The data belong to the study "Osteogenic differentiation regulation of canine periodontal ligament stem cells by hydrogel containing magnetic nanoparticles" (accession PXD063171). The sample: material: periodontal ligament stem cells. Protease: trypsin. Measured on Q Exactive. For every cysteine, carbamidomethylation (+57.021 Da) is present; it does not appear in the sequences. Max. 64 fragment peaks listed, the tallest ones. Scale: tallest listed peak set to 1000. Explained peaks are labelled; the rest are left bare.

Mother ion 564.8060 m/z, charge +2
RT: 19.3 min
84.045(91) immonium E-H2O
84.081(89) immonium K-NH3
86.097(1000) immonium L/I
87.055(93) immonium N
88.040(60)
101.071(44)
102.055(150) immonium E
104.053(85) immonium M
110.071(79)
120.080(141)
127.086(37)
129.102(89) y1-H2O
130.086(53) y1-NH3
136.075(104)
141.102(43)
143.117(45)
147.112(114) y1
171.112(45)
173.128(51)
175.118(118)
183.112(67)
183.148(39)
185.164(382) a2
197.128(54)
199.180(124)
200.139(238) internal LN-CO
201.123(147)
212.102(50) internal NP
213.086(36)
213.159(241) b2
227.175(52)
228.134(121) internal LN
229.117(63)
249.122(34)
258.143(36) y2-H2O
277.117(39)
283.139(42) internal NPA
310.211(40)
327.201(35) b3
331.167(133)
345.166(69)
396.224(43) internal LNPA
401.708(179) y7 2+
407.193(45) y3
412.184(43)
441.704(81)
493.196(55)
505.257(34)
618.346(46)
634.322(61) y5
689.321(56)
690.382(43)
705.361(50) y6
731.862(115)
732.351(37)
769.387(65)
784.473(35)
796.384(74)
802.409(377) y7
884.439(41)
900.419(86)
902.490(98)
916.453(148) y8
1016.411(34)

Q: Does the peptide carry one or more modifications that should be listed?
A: Negative.

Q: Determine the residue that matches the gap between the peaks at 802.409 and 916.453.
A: The residue matching the gap of 114.044 is asparagine (N), residue mass 114.043.

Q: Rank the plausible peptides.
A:
* VLNPANLMEK, probability 99%

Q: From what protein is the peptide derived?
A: Atlastin GTPase 3 (ATL3, A0A8C0RFK5), residues 305 to 314.

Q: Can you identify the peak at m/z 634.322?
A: The m/z 634.322 peak is y5, meaning the last 5 residues (NLMEK), charge 1+.

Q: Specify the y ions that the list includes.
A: y1, y3, y5, y6, y7 and y8.

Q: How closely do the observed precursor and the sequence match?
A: Using the theoretical m/z of 564.8077, one obtains an error of -3.0 ppm.